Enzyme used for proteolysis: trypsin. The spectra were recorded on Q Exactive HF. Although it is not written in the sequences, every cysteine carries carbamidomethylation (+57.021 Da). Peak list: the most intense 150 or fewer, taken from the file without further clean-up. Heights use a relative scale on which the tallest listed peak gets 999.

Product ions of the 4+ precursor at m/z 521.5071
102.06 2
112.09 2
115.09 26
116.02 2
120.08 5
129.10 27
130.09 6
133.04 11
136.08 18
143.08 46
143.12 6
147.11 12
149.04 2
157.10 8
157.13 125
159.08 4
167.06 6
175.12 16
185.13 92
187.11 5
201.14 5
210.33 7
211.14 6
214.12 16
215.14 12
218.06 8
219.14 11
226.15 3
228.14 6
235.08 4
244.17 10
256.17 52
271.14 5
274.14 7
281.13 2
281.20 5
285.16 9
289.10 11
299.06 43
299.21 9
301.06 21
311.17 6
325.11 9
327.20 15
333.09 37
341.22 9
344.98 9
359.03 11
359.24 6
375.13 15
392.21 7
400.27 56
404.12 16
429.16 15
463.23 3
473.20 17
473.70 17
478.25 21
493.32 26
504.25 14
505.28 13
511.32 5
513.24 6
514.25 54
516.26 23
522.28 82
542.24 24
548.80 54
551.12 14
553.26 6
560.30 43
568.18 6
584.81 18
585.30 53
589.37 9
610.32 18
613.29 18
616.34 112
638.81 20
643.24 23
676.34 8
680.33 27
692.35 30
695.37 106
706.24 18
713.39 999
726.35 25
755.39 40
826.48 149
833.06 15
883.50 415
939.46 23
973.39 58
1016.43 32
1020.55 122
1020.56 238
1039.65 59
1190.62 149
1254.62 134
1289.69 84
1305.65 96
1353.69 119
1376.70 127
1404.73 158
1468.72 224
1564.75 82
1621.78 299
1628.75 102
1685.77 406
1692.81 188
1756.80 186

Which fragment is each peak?
y1 = 147.11, y2 = 244.17, y3 = 400.27, y5 = 616.34, y6 = 713.39, y7 = 826.48, y8 = 883.50, y9 = 1020.56, y11 = 1254.62, y12 = 1353.69, y13 = 1468.72, y14 = 1628.75, y15 = 1685.77, y16 = 1756.80, b2 = 185.13, b3 = 256.17, b4 = 327.20, y1-H2O = 129.10, y1-NH3 = 130.09, y2-H2O = 226.15, y11-CH4SO = 1190.62, y12-CH4SO = 1289.69, y13-CH4SO = 1404.73, y13-NH3^2+ = 726.35, y14-CH4SO = 1564.75, y15-CH4SO = 1621.78, y16-CH4SO = 1692.81, a2 = 157.13, a4 = 299.21, int(AA-CO) = 115.09, int(AA) = 143.08, int(VS) = 187.11, int(LP) = 211.14, int(AAA) = 214.12, int(GC) = 218.06, int(SM[+15.9949]) = 235.08, int(AAAG) = 271.14, int(AGC) = 289.10, int(GCD) = 333.09, int(CDV) = 375.13, int(SM[+15.9949]HG) = 429.16, R-NH3 immonium = 112.09, C(cam) immonium = 133.04

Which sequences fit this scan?
ALAAAGCDVSM[+15.9949]HGLPTDRPK, 99%

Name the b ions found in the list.
b2, b3 and b4.

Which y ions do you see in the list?
y1, y2, y3, y5, y6, y7, y8, y9, y11, y12, y13, y14, y15 and y16.

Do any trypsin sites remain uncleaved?
Count: 0.

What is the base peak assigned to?
What appears at m/z 713.39 is y6, namely the last 6 residues (PTDRPK), charge 1+.